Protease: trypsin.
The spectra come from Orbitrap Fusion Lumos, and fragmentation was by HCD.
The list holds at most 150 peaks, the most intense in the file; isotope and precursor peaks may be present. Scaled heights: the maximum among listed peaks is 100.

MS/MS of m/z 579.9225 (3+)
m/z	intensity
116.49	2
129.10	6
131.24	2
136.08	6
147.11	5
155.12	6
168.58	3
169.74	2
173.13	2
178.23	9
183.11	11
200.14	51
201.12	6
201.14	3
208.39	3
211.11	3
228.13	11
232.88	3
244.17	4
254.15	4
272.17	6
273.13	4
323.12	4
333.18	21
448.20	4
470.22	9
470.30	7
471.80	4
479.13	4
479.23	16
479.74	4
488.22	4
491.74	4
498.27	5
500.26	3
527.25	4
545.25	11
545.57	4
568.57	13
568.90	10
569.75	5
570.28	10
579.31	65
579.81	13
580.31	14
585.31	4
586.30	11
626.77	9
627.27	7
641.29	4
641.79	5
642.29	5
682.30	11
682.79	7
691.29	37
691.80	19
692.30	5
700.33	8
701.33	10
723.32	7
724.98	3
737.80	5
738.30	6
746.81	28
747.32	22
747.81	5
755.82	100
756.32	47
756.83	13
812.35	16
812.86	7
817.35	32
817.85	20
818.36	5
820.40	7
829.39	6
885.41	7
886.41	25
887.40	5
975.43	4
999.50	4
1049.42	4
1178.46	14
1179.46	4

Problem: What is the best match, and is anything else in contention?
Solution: NLEENYC[Carbamidomethyl]RNPN[Deamidated]GEK - confident, 99%

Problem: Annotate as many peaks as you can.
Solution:
* 129.10 = y1-H2O
* 136.08 = immonium Y
* 147.11 = y1
* 200.14 = a2
* 201.14 = a2 13C
* 211.11 = b2-NH3
* 228.13 = b2
* 273.13 = y5++
* 333.18 = y3
* 448.20 = y4
* 488.22 = y8++
* 527.25 = y5-H2O
* 545.25 = y5
* 569.75 = y9++
* 626.77 = y10++
* 627.27 = y10++ 13C
* 641.29 = y6-H2O
* 682.30 = y11-H2O++
* 682.79 = y11-NH3++
* 691.29 = y11++
* 691.80 = y11++ 13C
* 692.30 = y11++ 13C2
* 746.81 = y12-H2O++
* 747.32 = y12-H2O++ 13C
* 747.81 = y12-H2O++ 13C2
* 755.82 = y12++
* 756.32 = y12++ 13C
* 756.83 = y12++ 13C2
* 812.35 = y13++
* 812.86 = y13++ 13C
* 975.43 = y8